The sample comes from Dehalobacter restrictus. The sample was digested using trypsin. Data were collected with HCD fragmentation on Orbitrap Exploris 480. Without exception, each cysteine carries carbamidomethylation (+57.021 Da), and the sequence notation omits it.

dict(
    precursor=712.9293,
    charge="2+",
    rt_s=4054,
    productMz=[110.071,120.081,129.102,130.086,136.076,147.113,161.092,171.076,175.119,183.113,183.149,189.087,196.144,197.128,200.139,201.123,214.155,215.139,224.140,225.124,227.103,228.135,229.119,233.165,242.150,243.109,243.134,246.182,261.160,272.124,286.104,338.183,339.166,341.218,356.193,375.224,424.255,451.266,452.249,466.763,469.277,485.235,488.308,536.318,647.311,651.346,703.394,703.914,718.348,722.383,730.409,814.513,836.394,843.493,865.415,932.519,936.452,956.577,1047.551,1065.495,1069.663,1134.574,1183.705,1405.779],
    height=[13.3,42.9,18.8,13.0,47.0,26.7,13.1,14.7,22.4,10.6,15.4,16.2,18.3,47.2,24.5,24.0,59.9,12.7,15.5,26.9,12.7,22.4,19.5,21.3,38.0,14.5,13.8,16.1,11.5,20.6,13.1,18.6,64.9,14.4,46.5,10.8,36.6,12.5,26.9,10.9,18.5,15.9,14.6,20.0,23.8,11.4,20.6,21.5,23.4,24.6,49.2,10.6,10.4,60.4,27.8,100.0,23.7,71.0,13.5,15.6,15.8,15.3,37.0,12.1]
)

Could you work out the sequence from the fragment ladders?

At charge 2+, a precursor m/z of 712.9293 gives a neutral mass of 1423.844 Da.

y-ion ladder, read starting at the C-terminus, from H2O plus a proton (19.018):
y1 147.113: +128.095 = K
y2 246.182: +99.069 = V
y3 375.224: +129.042 = E
y4 488.308: +113.084 = L/I
y6 730.409: +242.101 = possibly N + Q (order not shown)
y7 843.493: +113.084 = L/I
y8 956.577: +113.084 = L/I
y9 1069.663: +113.086 = L/I
y10 1183.705: +114.042 = N
From the last y ion to the whole peptide (MH+): 241.15 = possibly L/I + Q (order not shown)

Starting from a proton (1.007), the b series reads from the N-terminus:
b2 242.150: +241.143 = possibly L/I + Q (order not shown)
b3 356.193: +114.043 = N
b4 469.277: +113.084 = L/I

Reading, N- to C-terminus: [gap 241.143]NLLL[gap 242.101]LEVK (unresolved stretches are given as masses). L is written for L/I.

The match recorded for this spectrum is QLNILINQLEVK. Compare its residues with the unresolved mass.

QL weighs 241.143, for the gap of 241.143.
NQ weighs 242.102, for the gap of 242.101.
The peptide's calculated mass is 1423.840 Da.

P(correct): 99%
Peak assignments: y1 (147.113) | y2 (246.182) | y3 (375.224) | y4 (488.308) | y6 (730.409) | y7 (843.493) | y8 (956.577) | y9 (1069.663) | y10 (1183.705) | b2 (242.150) | b3 (356.193) | b4 (469.277) | y1-H2O (129.102) | y1-NH3 (130.086) | b2-H2O (224.140) | b2-NH3 (225.124) | b3-H2O (338.183) | b3-NH3 (339.166) | b4-H2O (451.266) | b4-NH3 (452.249) | a2 (214.155) | int. LN-CO (200.139) | int. EV-CO (201.123) | int. LE-CO (215.139) | int. LN (228.135) | int. EV (229.119) | int. NQ (243.109) | int. LE (243.134) | int. LNI (341.218) | int. NQLE (485.235)
Probably co-isolated: STTSDPIADFLTR [z=2] - y1 (175.119) | b2 (189.087) | y4 (536.318) | y5 (651.346) | y6 (722.383) | y8 (932.519) | y9 (1047.551) | y10 (1134.574)